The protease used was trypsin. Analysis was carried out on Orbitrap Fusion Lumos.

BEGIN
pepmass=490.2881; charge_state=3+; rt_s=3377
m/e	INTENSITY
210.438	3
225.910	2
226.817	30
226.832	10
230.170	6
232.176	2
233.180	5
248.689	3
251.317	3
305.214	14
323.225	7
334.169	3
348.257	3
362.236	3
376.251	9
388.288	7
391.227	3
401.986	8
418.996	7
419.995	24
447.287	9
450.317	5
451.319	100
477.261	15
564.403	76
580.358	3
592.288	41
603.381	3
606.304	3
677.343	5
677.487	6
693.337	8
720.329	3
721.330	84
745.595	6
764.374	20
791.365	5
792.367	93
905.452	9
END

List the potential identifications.
1. [+304.2071]-GDDEAILK[+304.2071] 99%

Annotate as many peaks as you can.
305.214 [intact tag]; 362.236 [b1]; 451.319 [y1]; 477.261 [b2]; 564.403 [y2]; 592.288 [b3]; 677.487 [y3]; 693.337 [a4]; 721.330 [b4]; 764.374 [a5]; 792.367 [b5]; 905.452 [b6]